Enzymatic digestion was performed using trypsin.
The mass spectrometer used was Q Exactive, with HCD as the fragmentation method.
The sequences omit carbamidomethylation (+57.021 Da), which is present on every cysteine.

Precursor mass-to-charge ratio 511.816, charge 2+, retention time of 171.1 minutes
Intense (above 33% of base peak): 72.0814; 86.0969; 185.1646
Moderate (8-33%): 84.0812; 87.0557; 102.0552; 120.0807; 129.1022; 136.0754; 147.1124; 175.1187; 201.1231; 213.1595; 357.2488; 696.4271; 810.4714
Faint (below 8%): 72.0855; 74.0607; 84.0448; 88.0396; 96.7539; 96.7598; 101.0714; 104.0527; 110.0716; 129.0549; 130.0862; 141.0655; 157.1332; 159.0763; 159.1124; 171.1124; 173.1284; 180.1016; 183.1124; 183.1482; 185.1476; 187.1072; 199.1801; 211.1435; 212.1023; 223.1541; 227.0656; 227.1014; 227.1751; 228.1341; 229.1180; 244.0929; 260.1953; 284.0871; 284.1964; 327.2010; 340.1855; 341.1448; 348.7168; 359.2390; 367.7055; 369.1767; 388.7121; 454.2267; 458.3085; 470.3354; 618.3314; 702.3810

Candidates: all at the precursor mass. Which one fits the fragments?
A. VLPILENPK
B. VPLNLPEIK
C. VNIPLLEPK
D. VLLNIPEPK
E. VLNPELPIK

Candidate E. Compare the matched b and y ions: 3 for A, 2 for B, 4 for C, 3 for D and 9 for E.

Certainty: 0.99
Fragment annotation:
72.08	V immonium
84.04	E-H2O immonium
84.08	K-NH3 immonium
86.10	L/I immonium
87.06	N immonium
102.06	E immonium
129.10	y1-H2O
130.09	y1-NH3
147.11	y1
183.15	internal LP-CO
185.16	a2
211.14	internal LP
212.10	internal NP
213.16	b2
227.10	internal PE
228.13	internal LN
260.20	y2
327.20	b3
340.19	internal PEL
341.14	internal NPE
348.72	y6++
357.25	y3
454.23	internal LNPE
470.34	y4
696.43	y6
810.47	y7